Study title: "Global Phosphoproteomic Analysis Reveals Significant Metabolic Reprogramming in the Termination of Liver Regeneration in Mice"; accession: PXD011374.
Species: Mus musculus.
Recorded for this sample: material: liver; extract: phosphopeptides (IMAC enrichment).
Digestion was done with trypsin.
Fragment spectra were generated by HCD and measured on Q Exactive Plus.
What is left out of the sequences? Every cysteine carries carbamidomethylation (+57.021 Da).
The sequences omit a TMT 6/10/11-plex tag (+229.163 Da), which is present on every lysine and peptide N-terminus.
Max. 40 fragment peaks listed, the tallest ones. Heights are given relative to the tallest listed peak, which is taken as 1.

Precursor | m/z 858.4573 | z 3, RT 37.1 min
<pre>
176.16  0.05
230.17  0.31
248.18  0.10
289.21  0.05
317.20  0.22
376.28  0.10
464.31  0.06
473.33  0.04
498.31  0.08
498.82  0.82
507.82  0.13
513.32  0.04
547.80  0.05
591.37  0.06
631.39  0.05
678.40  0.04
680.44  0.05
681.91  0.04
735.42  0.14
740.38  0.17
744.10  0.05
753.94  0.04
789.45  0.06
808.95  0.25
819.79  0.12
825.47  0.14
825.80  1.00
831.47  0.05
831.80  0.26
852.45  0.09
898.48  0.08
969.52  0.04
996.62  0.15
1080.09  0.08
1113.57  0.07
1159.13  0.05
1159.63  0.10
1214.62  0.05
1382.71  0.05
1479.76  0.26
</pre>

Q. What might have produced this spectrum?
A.
* SPVGKS[Phospho]PPATGSAYGSSQK, probability 99%

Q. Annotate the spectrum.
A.
* 230.17 = whole tag
* 289.21 = a1
* 317.20 = b1
* 376.28 = y1
* 464.31 = b5(2+)
* 498.82 = b6-98(2+)
* 513.32 = b3
* 591.37 = y3
* 631.39 = b9-98(2+)
* 678.40 = y4
* 681.91 = b10-98(2+)
* 735.42 = y5
* 740.38 = y13(2+)
* 753.94 = b12-98(2+)
* 789.45 = b13-98(2+)
* 825.80 = p-98(3+)
* 852.45 = p-18(3+)
* 898.48 = y6
* 969.52 = y7
* 996.62 = b6-98
* 1080.09 = y18-98(2+)
* 1113.57 = y9
* 1214.62 = y10
* 1382.71 = y12
* 1479.76 = y13